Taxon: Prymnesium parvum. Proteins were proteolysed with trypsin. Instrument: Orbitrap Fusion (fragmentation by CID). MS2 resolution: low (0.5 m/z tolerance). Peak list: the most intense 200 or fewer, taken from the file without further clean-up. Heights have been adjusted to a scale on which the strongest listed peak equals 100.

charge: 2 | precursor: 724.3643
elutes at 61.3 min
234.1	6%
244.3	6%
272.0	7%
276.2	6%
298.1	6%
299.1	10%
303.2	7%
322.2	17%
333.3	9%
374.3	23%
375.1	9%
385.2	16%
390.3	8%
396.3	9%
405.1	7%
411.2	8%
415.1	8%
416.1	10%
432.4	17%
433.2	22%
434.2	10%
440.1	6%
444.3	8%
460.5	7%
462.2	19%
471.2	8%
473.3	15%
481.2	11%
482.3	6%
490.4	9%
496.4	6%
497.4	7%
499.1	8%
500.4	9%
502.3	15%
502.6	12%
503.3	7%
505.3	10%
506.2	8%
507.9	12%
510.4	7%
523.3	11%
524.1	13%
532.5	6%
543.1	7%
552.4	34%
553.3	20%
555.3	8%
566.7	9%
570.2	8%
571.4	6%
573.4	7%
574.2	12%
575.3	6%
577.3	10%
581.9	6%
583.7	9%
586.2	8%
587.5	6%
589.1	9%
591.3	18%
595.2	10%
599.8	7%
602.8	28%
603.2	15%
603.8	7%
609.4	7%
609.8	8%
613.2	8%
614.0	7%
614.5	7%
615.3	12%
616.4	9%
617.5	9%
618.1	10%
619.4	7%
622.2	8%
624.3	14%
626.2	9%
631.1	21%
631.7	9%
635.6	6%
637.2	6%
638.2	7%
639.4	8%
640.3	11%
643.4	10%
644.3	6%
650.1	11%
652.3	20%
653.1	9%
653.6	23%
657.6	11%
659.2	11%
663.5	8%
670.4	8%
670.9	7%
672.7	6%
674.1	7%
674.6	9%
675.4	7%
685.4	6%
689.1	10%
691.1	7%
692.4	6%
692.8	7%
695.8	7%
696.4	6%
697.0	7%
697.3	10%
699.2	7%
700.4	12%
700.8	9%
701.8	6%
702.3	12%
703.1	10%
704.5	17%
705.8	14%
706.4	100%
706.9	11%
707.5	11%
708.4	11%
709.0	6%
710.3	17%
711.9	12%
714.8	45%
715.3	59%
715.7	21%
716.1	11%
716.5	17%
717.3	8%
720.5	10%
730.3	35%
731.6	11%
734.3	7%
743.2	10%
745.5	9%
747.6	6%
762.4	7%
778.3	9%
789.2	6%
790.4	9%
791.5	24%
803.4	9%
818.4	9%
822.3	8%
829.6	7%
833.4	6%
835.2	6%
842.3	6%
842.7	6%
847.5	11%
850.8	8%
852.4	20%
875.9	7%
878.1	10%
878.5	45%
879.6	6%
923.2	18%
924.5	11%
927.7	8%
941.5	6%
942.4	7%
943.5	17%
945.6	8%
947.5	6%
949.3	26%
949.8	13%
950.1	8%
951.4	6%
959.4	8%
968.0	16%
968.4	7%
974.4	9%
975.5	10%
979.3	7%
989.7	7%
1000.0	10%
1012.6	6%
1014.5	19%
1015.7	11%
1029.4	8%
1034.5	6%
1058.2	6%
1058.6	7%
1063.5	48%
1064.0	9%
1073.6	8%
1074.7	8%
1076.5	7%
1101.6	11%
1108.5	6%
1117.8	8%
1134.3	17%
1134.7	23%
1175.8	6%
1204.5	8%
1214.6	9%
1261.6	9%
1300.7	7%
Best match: EAIANASSLEEVSK
Confidence: 0.99
Also possible: none
Mods: none
Formula: C60H102N16O25
Monoisotopic mass: 1446.7202 Da
Share of listed intensity explained: 19%
Bonds covered: 10 of 13
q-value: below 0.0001
From protein: U2A'/phosphoprotein 32 family A C-terminal domain-containing protein (AB1Y20_021760, A0AB34JM51)
Location: 189-202
Protein's organism: Prymnesium parvum
Neutral mass: 1446.714 Da
Order not shown by the fragments: E1-I3, S13-K14
Interpreted peaks:
234.1 → y2
333.3 → y3
462.2 → y4
591.3 → y5
704.5 → y6
791.5 → y7
878.5 → y8
949.3 → y9
1063.5 → y10
1134.7 → y11
385.2 → b4
499.1 → b5
570.2 → b6
1214.6 → b12
444.3 → y4-H2O
1300.7 → y13-H2O
481.2 → b5-H2O
552.4 → b6-H2O
639.4 → b7-H2O
640.3 → b7-NH3
471.2 → a5
715.3 → p-H2O 2+
879.6 → y8 iso1